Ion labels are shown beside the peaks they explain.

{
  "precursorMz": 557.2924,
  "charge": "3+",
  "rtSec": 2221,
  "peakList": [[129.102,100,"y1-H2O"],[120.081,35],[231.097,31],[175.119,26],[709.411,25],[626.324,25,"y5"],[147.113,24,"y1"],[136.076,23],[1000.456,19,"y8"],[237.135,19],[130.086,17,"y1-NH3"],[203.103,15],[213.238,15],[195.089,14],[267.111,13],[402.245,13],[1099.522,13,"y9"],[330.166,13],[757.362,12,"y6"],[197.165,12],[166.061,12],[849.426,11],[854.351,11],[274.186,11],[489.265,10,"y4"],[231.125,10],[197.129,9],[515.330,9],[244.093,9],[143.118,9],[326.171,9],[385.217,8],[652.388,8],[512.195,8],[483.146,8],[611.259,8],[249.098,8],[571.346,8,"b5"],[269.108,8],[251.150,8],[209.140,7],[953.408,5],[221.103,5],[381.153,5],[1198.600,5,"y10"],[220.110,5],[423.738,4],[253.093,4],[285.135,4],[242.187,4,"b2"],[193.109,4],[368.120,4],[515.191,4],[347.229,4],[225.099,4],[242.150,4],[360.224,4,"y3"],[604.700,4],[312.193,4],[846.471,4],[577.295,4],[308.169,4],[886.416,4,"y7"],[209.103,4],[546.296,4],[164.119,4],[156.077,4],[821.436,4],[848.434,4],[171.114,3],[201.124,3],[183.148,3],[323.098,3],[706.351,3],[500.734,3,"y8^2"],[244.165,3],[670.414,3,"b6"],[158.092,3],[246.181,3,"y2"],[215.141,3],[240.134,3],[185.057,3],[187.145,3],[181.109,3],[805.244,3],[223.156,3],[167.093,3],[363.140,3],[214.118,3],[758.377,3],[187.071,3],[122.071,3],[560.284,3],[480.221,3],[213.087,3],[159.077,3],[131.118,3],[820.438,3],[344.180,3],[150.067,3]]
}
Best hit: KLTEVVNEMHENVK
Est. probability: 0.99
Other possibilities: none found
PTMs: none
Share of listed intensity explained: 29%
Bond coverage: 11 of 13
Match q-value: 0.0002
Species: Dreissena polymorpha
Observed mass: 1668.855 Da

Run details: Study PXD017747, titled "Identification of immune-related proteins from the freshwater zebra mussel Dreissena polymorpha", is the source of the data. Taxonomy: Dreissena polymorpha. The enzyme used for digestion was trypsin. Instrument: Q Exactive HF.